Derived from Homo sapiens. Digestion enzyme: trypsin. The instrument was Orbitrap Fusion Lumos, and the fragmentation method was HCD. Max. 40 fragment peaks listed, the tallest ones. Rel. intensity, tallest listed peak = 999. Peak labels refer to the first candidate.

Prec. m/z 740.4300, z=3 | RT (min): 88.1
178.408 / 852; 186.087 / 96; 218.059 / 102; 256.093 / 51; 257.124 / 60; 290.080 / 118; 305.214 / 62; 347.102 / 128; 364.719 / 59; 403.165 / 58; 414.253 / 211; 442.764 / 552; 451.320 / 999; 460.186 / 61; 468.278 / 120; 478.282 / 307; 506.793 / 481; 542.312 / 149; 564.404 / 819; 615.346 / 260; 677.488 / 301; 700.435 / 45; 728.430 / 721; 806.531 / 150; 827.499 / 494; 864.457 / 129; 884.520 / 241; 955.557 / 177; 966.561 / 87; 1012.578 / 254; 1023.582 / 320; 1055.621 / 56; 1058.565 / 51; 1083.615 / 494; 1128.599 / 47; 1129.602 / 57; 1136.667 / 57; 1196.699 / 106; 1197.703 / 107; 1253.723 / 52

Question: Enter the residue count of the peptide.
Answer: Length: 15 residues.

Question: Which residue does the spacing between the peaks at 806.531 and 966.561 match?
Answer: Gap 160.030: cysteine (C) with carbamidomethylation, residue mass 160.031.

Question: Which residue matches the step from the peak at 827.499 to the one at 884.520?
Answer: The gap comes to 57.021. The residue that fits is glycine (G), residue mass 57.021.

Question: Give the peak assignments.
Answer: 451.320 is y1+ +K(tmtpro), 564.404 is y2+ +L, 677.488 is y3+ +L, 806.531 is y4+ +E, 966.561 is y5+ +C(cam), 1023.582 is y6+ +G, 1136.667 is y7+ +I, 468.278 is b1+ +(tmtpro)-Y, 615.346 is b2+ +F, 728.430 is b3+ +L, 827.499 is b4+ +V, 884.520 is b5+ +G, 955.557 is b6+ +A, 1012.578 is b7+ +G, 1083.615 is b8+ +A, 1196.699 is b9+ +I, 1253.723 is b10+ +G, 700.435 is a3+, 1055.621 is a8+, 186.087 is int. GAG, 218.059 is int. GC(cam), 257.124 is int. GAGA, 290.080 is int. C(cam)E, 347.102 is int. GC(cam)E, 403.165 is int. C(cam)EL, 460.186 is int. IGC(cam)E, 305.214 is cleaved tag, 1197.703 is b9+ M+1

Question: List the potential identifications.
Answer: (tmtpro)-YFLVGAGAIGC(cam)ELLK(tmtpro) (confidence 99%)

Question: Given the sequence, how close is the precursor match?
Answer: Since the calculated m/z is 740.4300, the error works out to 0.0 ppm.

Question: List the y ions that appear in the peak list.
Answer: y1, y2, y3, y4, y5, y6 and y7.

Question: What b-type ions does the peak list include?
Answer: b1, b2, b3, b4, b5, b6, b7, b8, b9 and b10.